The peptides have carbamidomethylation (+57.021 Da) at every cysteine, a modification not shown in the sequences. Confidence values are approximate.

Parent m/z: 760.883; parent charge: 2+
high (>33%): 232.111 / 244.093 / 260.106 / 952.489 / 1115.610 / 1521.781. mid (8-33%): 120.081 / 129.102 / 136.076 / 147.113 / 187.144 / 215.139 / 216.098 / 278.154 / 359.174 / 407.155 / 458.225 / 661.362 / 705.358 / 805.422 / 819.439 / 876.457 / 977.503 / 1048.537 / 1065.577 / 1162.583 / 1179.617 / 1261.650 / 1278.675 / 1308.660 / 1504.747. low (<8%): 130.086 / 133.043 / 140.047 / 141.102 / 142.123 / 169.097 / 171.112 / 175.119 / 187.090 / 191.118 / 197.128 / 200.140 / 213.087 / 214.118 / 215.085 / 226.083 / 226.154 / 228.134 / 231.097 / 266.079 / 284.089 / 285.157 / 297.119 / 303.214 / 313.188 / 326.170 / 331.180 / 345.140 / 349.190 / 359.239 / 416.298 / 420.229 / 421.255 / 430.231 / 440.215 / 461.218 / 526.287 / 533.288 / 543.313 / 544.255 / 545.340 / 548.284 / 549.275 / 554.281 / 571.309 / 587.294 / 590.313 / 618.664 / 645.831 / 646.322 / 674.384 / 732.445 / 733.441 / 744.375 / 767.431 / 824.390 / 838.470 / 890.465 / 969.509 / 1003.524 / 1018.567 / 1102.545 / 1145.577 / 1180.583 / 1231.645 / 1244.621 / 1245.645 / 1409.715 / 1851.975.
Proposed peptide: CVVNATGPFTDAIR
ID confidence: very high, 99%
Runners-up: none
Mods: only the fixed ones
Molecular formula: C65H105N19O21S
Monoisotopic mass: 1519.7453 Da
Explained intensity: 29%
Observed mass: 1519.751 Da
Order taken from the database: C1-V2, P8-D11, A12-I13
Annotation: 175.119 is y1, 359.239 is y3, 819.439 is y7, 876.457 is y8, 977.503 is y9, 1048.537 is y10, 1162.583 is y11, 1261.650 is y12, 260.106 is b2, 359.174 is b3, 544.255 is b5, 705.358 is y6-NH3, 1244.621 is y12-NH3, 133.043 is a1, 232.111 is a2, 331.180 is a3, 285.157 is int(VNA), 313.188 is int(VVN), 120.081 is immonium F

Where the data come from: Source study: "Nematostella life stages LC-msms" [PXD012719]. This sample is of Nematostella vectensis origin. The proteins were cleaved with trypsin. Mass spectrometer: Q Exactive. Processing: isotope clusters collapsed and converted to charge 1; other peaks left as measured.